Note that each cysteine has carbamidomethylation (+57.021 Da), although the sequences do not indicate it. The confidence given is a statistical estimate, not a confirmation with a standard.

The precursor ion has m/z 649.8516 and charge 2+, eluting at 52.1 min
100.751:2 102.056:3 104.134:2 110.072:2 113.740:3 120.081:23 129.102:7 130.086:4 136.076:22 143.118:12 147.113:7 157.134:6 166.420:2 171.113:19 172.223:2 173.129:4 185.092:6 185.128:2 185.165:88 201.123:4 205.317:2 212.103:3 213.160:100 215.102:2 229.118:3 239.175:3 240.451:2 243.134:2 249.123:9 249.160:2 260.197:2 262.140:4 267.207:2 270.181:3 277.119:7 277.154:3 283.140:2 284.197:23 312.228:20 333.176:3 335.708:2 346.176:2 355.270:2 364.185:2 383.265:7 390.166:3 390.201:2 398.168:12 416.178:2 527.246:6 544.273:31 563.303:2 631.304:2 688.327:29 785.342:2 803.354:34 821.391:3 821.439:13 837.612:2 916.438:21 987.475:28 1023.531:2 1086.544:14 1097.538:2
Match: VLVALDGSPNADK
Confidence in the match: 99%
Alternatives: none
Modified residues: none
Chemical formula: C56H95N15O20
Calculated mass: 1297.6878 Da
Error: +0.7 ppm
Explained intensity: 78%
Bond coverage: 10 of 12
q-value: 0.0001
Precursor neutral mass: 1297.689 Da
Assigned peaks:
100.751 2 none
102.056 3 none
104.134 2 none
110.072 2 none
113.740 3 none
120.081 23 none
129.102 7 y1-H2O
130.086 4 y1-NH3
136.076 22 none
143.118 12 int(VA-CO)
147.113 7 y1
157.134 6 int(AL-CO)
166.420 2 none
171.113 19 int(VA)
172.223 2 none
173.129 4 none
185.092 6 int(SP)
185.128 2 int(AL)
185.165 88 a2
201.123 4 int(LD-CO)
205.317 2 none
212.103 3 int(PN)
213.160 100 b2
215.102 2 none
229.118 3 int(LD)
239.175 3 none
240.451 2 none
243.134 2 none
249.123 9 none
249.160 2 none
260.197 2 none
262.140 4 y2
267.207 2 none
270.181 3 none
277.119 7 none
277.154 3 none
283.140 2 int(PNA)
284.197 23 int(LVA)
312.228 20 b3
333.176 3 y3
335.708 2 none
346.176 2 none
355.270 2 a4
364.185 2 none
383.265 7 b4
390.166 3 none
390.201 2 none
398.168 12 int(PNAD)
416.178 2 none
527.246 6 y5-NH3
544.273 31 y5
563.303 2 none
631.304 2 y6
688.327 29 y7
785.342 2 y8-H2O
803.354 34 y8
821.391 3 none
821.439 13 none
837.612 2 none
916.438 21 y9
987.475 28 y10
1023.531 2 none
1086.544 14 y11
1097.538 2 none

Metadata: Digestion protease: trypsin. MS used: Q Exactive.